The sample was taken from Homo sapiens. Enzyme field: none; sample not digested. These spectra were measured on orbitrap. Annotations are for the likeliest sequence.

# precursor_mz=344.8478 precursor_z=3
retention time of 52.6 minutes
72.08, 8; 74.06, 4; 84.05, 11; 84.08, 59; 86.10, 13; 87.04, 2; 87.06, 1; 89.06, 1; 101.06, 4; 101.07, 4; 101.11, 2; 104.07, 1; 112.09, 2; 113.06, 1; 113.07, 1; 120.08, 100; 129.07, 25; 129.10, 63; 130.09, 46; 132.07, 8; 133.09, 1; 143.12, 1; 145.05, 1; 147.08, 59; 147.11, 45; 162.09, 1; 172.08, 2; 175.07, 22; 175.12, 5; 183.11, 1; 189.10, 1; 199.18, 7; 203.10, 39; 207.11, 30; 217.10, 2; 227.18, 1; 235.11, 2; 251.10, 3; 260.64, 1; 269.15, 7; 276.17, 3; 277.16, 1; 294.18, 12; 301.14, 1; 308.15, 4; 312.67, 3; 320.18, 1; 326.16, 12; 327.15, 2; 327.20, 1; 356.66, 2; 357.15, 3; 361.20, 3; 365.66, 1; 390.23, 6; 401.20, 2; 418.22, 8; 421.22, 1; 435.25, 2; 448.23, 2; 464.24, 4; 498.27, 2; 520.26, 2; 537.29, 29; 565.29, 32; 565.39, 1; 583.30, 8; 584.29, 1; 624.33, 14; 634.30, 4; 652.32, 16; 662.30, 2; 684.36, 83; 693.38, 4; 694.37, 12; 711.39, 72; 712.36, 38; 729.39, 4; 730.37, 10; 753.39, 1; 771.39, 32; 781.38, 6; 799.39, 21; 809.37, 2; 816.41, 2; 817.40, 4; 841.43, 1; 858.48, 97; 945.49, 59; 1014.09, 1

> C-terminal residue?
It is lysine (K).

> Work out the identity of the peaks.
147.11 [y1 +K]; 74.06 [y1++]; 294.18 [y2 +F]; 498.27 [y4 +GF]; 711.39 [y6 +GR]; 858.48 [y7 +F]; 945.49 [y8 +S]; 175.07 [b2 +SS]; 129.10 [y1-H2O]; 130.09 [y1-NH3]; 276.17 [y2-H2O]; 277.16 [y2-NH3]; 694.37 [y6-NH3]; 841.43 [y7-NH3]; 421.22 [y7-NH3++]; 464.24 [y8-H2O++]; 147.08 [a2]; 207.11 [internal SF-CO]; 217.10 [internal SF-H2O]; 235.11 [internal SF]; 361.20 [internal FGR]; 418.22 [internal FGRG]; 448.23 [internal SFGR]; 84.08 [Imm-K-NH3]; 101.11 [Imm-K]; 112.09 [Imm-R-NH3]; 120.08 [Imm-F]

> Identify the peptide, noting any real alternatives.
SSFGRGFFK, probability 0.98

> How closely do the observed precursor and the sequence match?
+2.6 ppm, based on a calculated m/z of 344.8469.

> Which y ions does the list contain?
y1, y2, y4, y6, y7 and y8.